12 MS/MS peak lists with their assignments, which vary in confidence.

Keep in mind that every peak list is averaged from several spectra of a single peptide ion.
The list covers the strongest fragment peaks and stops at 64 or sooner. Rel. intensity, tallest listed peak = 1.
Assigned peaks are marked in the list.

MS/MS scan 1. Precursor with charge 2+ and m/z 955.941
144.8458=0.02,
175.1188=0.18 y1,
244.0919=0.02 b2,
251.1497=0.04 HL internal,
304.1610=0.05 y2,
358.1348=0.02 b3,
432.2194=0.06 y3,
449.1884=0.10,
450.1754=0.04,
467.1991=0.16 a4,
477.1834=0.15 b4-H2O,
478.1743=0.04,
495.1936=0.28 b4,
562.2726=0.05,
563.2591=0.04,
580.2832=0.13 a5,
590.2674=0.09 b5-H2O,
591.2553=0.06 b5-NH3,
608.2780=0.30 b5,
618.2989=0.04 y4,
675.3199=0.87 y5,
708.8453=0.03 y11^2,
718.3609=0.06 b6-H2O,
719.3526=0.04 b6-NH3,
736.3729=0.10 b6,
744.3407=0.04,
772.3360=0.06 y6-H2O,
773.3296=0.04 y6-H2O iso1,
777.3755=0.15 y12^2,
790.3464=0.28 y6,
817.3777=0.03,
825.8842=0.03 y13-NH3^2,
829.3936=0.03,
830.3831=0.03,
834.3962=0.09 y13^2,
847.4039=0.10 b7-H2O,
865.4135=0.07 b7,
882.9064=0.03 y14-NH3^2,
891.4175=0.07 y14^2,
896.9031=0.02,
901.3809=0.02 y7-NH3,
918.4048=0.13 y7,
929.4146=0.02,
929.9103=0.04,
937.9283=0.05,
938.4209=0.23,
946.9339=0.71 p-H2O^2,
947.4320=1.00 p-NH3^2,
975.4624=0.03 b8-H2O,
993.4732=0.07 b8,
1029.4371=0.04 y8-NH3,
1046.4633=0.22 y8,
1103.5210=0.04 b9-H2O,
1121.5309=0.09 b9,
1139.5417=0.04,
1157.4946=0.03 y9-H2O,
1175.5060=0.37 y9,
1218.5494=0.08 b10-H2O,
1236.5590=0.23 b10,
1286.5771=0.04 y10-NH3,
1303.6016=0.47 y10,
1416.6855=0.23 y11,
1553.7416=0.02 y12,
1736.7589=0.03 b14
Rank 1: ENNHLKEQQN(deam)GWQER (confidence 99%)
Formula: C79H119N27O29
Intensity explained: 90%

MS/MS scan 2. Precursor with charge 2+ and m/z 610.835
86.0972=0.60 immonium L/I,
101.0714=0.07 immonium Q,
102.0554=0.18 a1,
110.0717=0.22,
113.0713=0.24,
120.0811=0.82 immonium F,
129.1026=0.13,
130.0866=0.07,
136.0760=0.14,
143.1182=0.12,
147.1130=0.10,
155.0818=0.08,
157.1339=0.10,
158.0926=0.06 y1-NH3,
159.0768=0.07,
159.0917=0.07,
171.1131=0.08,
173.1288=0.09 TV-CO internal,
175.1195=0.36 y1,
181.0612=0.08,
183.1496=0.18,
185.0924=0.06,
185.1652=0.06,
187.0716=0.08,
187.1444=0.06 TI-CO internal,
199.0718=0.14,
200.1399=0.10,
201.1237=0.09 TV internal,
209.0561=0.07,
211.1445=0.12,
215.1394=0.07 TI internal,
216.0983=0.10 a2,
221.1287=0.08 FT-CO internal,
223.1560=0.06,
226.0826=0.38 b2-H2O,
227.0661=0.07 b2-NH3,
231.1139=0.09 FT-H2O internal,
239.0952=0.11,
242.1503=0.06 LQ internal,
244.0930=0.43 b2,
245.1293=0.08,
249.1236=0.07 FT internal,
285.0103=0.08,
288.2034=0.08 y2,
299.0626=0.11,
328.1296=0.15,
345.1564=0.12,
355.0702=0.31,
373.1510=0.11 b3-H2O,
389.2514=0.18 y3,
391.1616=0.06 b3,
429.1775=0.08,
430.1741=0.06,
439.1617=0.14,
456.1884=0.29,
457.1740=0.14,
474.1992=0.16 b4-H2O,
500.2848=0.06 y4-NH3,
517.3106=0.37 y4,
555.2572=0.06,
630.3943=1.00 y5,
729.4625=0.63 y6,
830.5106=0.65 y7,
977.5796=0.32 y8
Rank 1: ENFTVLQTIR (confidence 99%)
Formula: C54H89N15O17
Intensity explained: 64%

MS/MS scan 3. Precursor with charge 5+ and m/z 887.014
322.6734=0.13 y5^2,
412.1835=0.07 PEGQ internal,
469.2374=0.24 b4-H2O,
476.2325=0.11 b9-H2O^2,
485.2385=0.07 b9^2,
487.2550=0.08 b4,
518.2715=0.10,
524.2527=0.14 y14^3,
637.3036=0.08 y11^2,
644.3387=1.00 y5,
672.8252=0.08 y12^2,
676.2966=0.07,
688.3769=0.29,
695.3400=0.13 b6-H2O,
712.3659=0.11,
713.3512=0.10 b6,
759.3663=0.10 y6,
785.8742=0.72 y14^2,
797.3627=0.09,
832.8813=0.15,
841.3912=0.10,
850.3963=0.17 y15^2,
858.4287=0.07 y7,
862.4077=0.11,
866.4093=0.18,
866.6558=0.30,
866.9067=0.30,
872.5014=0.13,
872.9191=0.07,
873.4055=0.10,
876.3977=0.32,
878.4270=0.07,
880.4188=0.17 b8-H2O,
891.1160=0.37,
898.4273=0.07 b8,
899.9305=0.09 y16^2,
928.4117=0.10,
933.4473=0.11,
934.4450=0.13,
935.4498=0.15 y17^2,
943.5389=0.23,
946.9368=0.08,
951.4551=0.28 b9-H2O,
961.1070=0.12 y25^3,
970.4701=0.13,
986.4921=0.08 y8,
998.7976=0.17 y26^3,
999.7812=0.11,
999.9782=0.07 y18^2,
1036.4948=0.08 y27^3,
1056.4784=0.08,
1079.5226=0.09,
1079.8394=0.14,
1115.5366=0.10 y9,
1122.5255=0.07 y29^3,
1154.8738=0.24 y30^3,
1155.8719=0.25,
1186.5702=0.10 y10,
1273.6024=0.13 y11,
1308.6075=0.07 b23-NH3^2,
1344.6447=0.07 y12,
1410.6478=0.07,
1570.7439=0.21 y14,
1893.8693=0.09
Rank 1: EQKTPEGQAPEEIIMDQHEEIEAVEPEASAEQVDPRDEK (confidence 99%)
Formula: C185H292N50O74S
Intensity explained: 55%

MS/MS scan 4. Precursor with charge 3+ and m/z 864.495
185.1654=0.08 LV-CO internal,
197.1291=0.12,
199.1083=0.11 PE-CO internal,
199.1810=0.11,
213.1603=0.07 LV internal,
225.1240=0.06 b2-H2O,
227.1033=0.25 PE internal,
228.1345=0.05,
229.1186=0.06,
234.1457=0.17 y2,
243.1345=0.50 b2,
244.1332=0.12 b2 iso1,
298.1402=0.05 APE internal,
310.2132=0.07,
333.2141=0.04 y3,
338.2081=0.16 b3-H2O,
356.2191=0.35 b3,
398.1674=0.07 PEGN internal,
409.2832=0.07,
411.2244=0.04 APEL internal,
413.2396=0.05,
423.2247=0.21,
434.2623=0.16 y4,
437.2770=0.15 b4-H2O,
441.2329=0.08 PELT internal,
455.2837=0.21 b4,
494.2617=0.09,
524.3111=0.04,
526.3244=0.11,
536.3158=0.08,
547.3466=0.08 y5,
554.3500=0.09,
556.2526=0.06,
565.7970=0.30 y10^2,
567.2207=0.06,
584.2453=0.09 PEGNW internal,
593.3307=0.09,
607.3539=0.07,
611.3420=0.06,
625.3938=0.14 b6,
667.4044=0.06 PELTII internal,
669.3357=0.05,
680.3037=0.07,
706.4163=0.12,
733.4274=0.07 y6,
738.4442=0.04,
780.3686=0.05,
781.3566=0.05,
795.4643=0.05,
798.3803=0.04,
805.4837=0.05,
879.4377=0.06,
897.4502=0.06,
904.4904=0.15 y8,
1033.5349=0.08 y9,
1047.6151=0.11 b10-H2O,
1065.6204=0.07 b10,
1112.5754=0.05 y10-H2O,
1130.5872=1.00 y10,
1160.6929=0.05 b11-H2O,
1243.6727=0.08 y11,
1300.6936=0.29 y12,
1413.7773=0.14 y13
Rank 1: ELLVVAPELTIIGLPEGNWITVSK (confidence 99%)
Formula: C121H199N27O35
Intensity explained: 72%

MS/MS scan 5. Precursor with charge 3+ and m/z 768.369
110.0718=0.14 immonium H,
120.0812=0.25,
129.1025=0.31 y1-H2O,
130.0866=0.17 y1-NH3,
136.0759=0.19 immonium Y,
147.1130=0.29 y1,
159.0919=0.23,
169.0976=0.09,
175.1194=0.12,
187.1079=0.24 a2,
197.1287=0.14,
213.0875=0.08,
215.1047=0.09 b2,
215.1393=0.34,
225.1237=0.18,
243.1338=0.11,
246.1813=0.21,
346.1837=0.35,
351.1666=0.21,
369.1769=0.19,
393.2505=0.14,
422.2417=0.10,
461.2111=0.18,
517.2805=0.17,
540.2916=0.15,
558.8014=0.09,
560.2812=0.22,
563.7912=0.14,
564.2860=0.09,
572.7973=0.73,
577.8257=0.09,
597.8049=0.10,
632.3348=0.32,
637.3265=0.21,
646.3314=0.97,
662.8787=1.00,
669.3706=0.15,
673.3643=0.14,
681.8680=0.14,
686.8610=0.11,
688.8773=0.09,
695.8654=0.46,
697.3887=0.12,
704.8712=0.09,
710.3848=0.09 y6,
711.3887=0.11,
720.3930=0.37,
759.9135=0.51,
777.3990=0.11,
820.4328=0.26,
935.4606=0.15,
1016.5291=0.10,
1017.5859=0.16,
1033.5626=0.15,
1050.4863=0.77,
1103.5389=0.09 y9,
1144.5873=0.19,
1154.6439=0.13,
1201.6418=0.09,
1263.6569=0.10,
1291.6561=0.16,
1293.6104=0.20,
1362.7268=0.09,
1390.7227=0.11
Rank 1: DVTEEEGN(deam)IVIYTEPTDLHK (confidence 60%); something else (confidence 40%)

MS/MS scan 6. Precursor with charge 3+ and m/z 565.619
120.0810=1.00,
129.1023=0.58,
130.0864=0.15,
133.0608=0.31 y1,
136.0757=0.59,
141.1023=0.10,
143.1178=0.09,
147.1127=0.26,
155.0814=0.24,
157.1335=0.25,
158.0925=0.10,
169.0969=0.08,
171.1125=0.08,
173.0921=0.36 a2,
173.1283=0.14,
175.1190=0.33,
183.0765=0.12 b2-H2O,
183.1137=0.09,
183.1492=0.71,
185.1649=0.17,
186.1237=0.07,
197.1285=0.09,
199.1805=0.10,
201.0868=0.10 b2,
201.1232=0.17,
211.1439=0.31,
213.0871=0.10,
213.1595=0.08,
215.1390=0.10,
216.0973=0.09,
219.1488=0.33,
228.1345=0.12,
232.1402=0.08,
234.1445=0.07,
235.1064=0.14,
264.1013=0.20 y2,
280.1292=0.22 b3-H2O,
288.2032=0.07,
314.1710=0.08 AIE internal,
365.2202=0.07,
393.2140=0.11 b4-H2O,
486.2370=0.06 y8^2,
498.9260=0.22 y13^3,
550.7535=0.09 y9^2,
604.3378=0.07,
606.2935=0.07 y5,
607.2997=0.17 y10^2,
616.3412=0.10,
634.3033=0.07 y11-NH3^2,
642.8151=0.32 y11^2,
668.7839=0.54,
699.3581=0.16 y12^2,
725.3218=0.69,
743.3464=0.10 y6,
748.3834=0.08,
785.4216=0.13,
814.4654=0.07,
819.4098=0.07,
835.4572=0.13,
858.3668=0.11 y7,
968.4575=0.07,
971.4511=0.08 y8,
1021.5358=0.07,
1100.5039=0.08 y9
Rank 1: EAPLAIELDHDKVMN (confidence 99%)
Formula: C73H119N19O25S
Intensity explained: 25%

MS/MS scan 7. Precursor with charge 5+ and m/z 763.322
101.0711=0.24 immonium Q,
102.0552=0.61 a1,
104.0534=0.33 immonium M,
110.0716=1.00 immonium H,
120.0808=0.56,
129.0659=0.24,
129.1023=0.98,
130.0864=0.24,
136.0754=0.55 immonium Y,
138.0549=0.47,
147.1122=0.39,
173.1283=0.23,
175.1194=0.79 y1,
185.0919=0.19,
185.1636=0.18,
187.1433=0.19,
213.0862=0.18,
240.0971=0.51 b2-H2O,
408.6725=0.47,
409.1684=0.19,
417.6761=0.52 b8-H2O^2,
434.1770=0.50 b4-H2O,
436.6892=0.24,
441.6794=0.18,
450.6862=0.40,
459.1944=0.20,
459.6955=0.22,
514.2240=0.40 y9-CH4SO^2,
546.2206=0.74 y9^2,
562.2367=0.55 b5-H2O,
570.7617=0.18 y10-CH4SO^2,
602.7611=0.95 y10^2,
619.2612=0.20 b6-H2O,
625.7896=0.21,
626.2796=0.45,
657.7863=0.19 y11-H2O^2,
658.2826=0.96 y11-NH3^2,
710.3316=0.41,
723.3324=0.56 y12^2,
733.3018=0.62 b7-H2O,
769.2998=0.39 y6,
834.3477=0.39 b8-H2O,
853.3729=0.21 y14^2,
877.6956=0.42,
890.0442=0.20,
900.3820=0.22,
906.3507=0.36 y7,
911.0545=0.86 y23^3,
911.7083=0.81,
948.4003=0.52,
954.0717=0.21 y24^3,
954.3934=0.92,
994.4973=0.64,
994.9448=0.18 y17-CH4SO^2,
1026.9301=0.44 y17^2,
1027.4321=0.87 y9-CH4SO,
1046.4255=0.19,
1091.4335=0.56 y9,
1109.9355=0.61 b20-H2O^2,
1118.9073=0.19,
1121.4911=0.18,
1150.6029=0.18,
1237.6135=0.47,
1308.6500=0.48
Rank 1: EQGHQGNTTETGGYHYSMEEMLQLGQHC(cam)SM(ox)AER (confidence 90%)
Formula: C154H234N48O58S4
Intensity explained: 56%

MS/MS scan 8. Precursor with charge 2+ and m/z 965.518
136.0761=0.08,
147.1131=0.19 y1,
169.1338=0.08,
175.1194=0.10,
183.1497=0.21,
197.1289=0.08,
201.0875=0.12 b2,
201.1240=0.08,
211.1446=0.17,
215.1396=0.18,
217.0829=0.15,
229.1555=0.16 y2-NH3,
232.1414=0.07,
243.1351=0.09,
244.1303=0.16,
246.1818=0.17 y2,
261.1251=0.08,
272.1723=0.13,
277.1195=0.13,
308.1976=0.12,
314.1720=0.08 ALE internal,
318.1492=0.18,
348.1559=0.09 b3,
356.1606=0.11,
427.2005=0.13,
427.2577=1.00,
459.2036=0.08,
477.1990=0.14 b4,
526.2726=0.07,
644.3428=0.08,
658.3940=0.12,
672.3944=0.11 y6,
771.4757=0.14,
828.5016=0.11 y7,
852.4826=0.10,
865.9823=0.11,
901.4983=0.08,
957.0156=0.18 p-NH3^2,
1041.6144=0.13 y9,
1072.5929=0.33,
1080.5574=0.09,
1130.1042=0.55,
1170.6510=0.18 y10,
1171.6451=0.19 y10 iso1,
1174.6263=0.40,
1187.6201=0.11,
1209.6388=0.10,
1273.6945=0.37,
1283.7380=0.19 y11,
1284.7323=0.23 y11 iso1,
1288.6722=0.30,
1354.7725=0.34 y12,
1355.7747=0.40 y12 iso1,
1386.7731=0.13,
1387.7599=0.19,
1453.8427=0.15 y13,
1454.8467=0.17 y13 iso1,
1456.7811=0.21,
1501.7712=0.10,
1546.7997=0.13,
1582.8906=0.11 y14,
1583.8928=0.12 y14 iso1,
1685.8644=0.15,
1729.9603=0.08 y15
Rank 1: EAFEVALENVRPTVEVK (confidence 99%)
Formula: C86H140N22O28
Intensity explained: 33%

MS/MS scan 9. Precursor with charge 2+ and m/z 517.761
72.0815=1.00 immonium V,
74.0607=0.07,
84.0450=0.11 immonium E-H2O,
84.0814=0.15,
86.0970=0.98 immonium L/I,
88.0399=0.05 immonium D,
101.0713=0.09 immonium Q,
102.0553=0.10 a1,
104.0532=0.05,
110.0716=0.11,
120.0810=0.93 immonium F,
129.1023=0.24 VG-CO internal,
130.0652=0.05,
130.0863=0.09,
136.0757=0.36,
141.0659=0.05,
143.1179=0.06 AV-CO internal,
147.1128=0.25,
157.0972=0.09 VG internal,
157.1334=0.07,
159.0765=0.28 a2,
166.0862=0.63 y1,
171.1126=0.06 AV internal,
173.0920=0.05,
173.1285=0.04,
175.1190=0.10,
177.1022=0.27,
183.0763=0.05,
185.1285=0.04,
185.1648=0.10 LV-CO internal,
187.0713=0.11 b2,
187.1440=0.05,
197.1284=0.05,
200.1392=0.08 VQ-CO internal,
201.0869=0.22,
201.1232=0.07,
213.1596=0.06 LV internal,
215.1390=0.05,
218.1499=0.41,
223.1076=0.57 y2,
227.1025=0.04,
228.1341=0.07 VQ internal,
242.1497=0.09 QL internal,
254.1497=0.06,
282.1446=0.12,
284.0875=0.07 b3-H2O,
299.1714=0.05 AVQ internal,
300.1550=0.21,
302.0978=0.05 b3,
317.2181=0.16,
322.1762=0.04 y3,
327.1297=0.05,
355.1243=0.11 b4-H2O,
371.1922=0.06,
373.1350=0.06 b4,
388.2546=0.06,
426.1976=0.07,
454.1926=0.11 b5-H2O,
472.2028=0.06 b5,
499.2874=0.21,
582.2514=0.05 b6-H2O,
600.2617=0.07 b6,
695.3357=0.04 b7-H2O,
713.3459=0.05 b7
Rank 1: EGDAVQLVGF (confidence 99%)
Formula: C46H71N11O16
Intensity explained: 64%

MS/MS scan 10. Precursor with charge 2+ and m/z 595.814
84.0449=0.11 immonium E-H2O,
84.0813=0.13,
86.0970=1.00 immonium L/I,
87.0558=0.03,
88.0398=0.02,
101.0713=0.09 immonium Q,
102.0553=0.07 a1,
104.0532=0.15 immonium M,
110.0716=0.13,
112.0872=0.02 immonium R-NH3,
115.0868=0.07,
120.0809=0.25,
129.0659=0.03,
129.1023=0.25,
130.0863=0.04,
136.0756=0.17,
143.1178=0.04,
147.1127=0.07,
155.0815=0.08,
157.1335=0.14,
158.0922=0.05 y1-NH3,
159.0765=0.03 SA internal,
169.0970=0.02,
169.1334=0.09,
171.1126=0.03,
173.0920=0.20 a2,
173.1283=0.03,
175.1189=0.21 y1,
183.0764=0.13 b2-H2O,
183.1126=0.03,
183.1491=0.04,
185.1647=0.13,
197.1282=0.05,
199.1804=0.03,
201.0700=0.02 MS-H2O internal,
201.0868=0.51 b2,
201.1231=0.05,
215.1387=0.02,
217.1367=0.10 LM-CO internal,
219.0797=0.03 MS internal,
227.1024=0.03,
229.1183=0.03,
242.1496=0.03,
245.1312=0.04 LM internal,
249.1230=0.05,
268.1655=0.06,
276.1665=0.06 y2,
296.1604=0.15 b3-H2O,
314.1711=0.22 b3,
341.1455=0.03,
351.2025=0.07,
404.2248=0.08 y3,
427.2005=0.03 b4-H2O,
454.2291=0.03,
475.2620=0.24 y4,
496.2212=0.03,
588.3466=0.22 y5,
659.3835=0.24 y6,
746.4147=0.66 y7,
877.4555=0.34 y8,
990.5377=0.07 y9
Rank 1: EALMSALAQTR (confidence 99%)
Formula: C49H87N15O17S
Intensity explained: 69%

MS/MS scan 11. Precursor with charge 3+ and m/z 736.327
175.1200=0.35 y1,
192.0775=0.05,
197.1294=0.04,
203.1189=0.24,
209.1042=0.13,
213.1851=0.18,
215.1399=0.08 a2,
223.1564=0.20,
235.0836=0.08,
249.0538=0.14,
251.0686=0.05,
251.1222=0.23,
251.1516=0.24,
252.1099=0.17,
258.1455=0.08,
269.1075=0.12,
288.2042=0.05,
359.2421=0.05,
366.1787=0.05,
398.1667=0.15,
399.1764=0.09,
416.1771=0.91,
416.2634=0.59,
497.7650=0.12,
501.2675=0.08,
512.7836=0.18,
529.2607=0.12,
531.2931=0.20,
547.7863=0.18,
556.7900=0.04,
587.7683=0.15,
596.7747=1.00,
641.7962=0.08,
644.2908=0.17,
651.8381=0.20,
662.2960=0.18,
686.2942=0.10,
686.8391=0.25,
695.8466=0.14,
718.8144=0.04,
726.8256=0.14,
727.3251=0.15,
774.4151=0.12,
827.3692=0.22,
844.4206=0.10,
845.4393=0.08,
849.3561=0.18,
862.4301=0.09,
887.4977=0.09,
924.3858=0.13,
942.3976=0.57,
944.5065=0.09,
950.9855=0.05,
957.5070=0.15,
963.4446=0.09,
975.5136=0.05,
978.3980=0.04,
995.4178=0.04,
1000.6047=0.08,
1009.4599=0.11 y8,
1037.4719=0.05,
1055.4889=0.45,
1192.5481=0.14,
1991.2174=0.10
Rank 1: ELSQQY(ph)QQLDDEYLQAR (confidence 30%); ELS(ph)QQYQQLDDEYLQAR (confidence 20%); ELSQQYQQLDDEY(ph)LQAR (confidence 10%); something else (confidence 40%)
Too few site-determining ions to place the modification firmly.

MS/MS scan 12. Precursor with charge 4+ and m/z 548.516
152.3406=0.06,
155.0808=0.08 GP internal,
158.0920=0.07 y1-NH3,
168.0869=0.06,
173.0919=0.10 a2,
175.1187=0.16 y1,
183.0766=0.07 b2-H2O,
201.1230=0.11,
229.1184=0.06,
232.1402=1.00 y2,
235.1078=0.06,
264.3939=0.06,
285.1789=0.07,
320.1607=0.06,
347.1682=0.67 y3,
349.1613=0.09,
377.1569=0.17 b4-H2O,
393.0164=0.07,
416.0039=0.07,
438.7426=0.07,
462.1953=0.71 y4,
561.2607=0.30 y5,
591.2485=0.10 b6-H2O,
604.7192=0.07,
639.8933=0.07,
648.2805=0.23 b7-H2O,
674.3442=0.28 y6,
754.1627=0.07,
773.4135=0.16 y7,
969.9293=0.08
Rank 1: EAGHVDGPEEFHLVIVDN(deam)GR (confidence 90%)
Formula: C95H143N27O33
Intensity explained: 78%

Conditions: The biological source of the sample is Escherichia coli. Peptide fragmentation: HCD.